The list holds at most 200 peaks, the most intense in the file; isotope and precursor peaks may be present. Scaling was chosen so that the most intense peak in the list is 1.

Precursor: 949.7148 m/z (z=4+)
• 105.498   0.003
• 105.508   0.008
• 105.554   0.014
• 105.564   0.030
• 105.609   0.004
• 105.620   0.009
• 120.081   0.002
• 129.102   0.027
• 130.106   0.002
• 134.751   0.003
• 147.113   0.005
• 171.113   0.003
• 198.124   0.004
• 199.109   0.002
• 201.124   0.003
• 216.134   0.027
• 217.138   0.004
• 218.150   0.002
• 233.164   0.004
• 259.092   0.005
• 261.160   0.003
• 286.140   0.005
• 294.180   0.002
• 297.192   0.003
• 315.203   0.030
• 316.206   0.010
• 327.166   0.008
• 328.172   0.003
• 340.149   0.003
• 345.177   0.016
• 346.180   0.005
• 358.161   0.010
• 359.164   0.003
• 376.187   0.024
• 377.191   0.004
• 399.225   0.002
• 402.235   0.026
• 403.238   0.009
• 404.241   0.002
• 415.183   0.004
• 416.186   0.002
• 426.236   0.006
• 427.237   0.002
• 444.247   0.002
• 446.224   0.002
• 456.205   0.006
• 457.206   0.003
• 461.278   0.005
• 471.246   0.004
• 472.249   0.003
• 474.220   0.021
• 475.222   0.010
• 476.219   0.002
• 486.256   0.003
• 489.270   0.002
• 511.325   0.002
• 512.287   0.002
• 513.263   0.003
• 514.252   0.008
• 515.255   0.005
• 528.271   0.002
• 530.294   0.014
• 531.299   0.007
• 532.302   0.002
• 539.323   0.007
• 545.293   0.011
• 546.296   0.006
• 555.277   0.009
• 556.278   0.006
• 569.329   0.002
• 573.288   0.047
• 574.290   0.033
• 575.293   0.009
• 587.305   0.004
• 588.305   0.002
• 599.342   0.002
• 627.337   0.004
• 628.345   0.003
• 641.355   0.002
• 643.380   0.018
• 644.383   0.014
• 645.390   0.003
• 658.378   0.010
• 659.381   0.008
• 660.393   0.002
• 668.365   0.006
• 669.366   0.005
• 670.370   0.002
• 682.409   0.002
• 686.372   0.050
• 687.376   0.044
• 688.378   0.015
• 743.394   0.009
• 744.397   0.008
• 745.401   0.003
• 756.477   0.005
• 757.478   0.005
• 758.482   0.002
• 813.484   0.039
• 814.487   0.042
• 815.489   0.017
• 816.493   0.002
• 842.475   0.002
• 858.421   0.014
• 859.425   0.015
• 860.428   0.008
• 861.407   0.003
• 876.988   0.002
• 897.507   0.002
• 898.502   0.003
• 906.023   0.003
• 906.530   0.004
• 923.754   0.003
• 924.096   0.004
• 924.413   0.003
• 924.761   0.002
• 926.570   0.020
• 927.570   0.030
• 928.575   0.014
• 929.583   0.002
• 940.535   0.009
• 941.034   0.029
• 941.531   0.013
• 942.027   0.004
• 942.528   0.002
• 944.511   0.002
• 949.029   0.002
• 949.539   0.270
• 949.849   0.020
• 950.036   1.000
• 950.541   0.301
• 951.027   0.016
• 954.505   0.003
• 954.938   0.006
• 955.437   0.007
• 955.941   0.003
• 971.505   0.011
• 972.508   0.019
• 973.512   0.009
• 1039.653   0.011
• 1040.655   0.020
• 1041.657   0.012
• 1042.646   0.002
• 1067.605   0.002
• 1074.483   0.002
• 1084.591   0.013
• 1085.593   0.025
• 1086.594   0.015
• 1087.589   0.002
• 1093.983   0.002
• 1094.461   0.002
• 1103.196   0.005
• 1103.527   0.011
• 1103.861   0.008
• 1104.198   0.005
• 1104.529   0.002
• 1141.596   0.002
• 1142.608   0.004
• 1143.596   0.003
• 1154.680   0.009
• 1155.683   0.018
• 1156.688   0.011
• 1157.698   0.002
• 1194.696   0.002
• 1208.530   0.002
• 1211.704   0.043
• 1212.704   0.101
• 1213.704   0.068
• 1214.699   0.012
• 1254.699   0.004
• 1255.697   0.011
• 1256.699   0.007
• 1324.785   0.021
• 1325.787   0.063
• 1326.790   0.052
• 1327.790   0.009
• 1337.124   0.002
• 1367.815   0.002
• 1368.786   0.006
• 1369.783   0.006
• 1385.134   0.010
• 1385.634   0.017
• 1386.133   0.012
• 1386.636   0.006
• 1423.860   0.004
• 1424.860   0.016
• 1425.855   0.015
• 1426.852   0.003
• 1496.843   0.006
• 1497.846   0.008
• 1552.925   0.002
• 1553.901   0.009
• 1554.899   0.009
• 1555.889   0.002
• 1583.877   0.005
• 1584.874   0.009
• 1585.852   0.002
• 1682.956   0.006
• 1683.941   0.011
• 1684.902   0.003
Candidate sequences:
#1 LFDIPTLNLPGSLEVYDPEHDEKVTTSYTGMEGK 60%
#2 something unlisted 40%
Measured neutral mass: 3794.830 Da
Fragment matches: y1 at 147.113, y10 at 1074.483, y17++ at 954.938, y19++ at 1093.983, y25++ at 1385.134, y25+++ at 923.754, y30+++ at 1103.196, b2 at 261.160, b3 at 376.187, b4 at 489.270, y1-H2O at 129.102, a2 at 233.164, a4 at 461.278, imm(F) at 120.081, y1-H2O isotope at 130.106, b3 isotope at 377.191, y25+++ isotope at 924.096, y17++ isotope at 955.437, y17++ 2nd isotope at 955.941, y30+++ isotope at 1103.527, y30+++ 2nd isotope at 1103.861, y30+++ 3rd isotope at 1104.198, y25++ isotope at 1385.634, y25++ 2nd isotope at 1386.133, y25++ 3rd isotope at 1386.636
Looks chimeric with: SKEEVIGDIIGLLQSPAK, charge 2, m/z 949.04; its peaks: b2 at 216.134, y2 at 218.150, y3 at 315.203, b3 at 345.177, y4 at 402.235, b4 at 474.220, y5 at 530.294, b5 at 573.288, y6 at 643.380, b6 at 686.372, b7 at 743.394, y8 at 813.484, b8 at 858.421, y9 at 926.570, b9 at 971.505, y10 at 1039.653, b10 at 1084.591, y11 at 1154.680, y12 at 1211.704, b12 at 1254.699, y13 at 1324.785, y14 at 1423.860

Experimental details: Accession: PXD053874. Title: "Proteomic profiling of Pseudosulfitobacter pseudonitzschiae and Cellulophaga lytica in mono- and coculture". Species in the dataset: Cellulophaga lytica and Pseudosulfitobacter pseudonitzschiae. Conditions of this sample: material: cells from agar colonies; medium: RMAR agar (1.2% agar). Proteolytic enzyme: trypsin. Instrument = Orbitrap Exploris 480; fragmentation = HCD.